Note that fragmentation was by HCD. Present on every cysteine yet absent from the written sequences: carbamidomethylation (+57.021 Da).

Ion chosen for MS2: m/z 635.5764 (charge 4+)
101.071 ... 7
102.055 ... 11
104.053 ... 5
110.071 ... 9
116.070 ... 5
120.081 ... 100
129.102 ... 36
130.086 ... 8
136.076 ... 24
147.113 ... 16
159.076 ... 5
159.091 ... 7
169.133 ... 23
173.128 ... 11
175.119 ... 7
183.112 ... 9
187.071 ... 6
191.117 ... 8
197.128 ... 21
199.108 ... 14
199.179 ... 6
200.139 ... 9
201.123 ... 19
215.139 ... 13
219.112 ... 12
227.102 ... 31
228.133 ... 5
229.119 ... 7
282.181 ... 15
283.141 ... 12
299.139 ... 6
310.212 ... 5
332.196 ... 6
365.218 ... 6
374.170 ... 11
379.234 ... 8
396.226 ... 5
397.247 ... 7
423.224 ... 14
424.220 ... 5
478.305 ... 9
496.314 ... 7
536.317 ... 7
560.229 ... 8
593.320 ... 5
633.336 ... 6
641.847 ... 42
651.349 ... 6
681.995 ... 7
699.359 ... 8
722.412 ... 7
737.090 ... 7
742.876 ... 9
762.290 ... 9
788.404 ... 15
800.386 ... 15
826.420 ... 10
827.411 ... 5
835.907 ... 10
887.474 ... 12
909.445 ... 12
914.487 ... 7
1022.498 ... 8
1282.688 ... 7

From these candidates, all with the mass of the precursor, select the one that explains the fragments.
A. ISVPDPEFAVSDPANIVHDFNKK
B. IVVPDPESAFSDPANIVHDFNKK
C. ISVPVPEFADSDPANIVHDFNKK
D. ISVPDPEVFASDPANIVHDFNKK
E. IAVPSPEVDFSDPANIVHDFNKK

C

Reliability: secure
Fragment assignments:
- F immonium, 120.081
- y11^2, 641.847
- y1-H2O, 129.102
- int. PE, 227.102
- int. VP-CO, 169.133
- int. VP, 197.128
- b2, 201.123
- y1, 147.113
- y6, 788.404
- y14^2, 800.386
- b3-H2O, 282.181
- int. PVPE, 423.224
- int. PE-CO, 199.108
- int. PAN, 283.141
- y7, 887.474
- int. FA, 219.112
- y16^2, 909.445
- a2, 173.128
- E immonium, 102.055
- int. PEF, 374.170
- y15^2, 835.907
- H immonium, 110.071
- b2-H2O, 183.112
- b5-H2O, 478.305
- int. NI-CO, 200.139
- y13^2, 742.876
- y1-NH3, 130.086
- int. FA-CO, 191.117
- y18^2, 1022.498
- y12^2, 699.359
- b4-H2O, 379.234
- y4, 536.317
- y18^3, 681.995
- b7, 722.412
- y11, 1282.688
- b5, 496.314
- b4, 397.247
- y5-H2O, 633.336
- y5, 651.349
- int. AD, 187.071
- int. NI, 228.133
- int. PANI, 396.226
- int. AD-CO, 159.076
- y10^2, 593.320